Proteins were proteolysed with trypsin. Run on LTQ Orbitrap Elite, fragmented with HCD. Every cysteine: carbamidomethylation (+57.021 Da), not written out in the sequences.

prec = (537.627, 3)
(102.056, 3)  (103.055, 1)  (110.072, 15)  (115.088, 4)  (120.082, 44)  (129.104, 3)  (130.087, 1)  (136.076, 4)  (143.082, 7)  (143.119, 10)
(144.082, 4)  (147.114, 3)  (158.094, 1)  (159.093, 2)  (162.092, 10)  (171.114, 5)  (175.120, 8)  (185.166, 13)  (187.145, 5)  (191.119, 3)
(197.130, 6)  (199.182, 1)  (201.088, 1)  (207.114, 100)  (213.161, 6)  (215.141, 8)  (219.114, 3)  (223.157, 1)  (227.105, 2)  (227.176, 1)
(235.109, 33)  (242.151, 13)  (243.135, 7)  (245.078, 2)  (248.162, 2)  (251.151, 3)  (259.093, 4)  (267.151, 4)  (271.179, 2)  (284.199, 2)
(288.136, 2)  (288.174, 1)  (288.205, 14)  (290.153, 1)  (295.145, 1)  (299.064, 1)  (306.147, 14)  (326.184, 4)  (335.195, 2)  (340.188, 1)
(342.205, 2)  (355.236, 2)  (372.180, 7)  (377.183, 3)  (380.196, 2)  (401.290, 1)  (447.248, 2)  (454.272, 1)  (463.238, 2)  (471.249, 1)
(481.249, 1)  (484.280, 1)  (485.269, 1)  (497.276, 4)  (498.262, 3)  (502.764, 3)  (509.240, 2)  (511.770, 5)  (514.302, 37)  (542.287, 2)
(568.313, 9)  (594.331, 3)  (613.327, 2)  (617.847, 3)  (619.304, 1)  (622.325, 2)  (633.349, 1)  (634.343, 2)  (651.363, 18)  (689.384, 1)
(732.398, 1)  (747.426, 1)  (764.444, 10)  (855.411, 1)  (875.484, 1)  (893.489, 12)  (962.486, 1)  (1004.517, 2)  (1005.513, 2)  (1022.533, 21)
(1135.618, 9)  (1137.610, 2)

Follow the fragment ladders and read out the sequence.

Converting the precursor at m/z 537.627 (3+) to neutral mass gives 1609.859 Da.

In the y series, reading runs from the C-terminus and begins at water plus a proton (19.018):
y1 175.120: +156.102 = R
y2 288.205: +113.085 = L/I
y4 514.302: +226.097 = maybe E + P; order not shown
y5 651.363: +137.061 = H
y6 764.444: +113.081 = L/I
y7 893.489: +129.045 = E
y8 1022.533: +129.044 = E
y9 1135.618: +113.085 = L/I
What is left from the last y ion to MH+: 475.25 = residues left unassigned

b ions: N-terminus first, starting mass one proton (1.007):
b2 235.109: +234.102 = maybe A + Y, or F + S, or H + P; order not shown
b3 306.147: +71.038 = A
b4 377.183: +71.036 = A

The complement of y 1135.618 lies 99.07 from b 377.183: V

Partial sequence: (234.102 Da)AAVLEELH(226.097 Da)LR. Read L as L or I.

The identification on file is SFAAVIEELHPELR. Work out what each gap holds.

234.102 Da is SF, whose residues add up to 234.100.
226.097 Da is PE, whose residues add up to 226.095.
The peptide's calculated mass is 1609.846 Da.

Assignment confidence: 0.99
Labelled peaks: 102.056 -> immonium E; 110.072 -> immonium H; 115.088 -> internal AA-CO; 120.082 -> immonium F; 143.082 -> internal AA; 143.119 -> internal AV-CO; 158.094 -> y1-NH3; 171.114 -> internal AV; 175.120 -> y1; 185.166 -> internal VI-CO; 191.119 -> internal FA-CO; 207.114 -> a2; 213.161 -> internal VI; 215.141 -> internal IE-CO; 219.114 -> internal FA; 223.157 -> internal LH-CO; 227.105 -> internal PE; 235.109 -> b2; 242.151 -> internal AAV; 243.135 -> internal IE; 251.151 -> internal LH; 259.093 -> internal EE; 271.179 -> y2-NH3; 284.199 -> internal AVI; 288.136 -> b3-H2O; 288.205 -> y2; 290.153 -> internal FAA; 306.147 -> b3; 326.184 -> y5^2; 340.188 -> internal PEL; 342.205 -> internal VIE; 355.236 -> internal AAVI; 372.180 -> internal IEE; 377.183 -> b4; 380.196 -> internal ELH; 447.248 -> y7^2; 471.249 -> internal VIEE; 497.276 -> y4-NH3; 502.764 -> y8-H2O^2; 509.240 -> internal EELH; 511.770 -> y8^2; 514.302 -> y4; 568.313 -> y9^2; 617.847 -> y10^2; 633.349 -> y5-H2O; 651.363 -> y5; 747.426 -> y6-NH3; 764.444 -> y6; 875.484 -> y7-H2O; 893.489 -> y7; 1004.517 -> y8-H2O; 1005.513 -> y8-NH3; 1022.533 -> y8; 1135.618 -> y9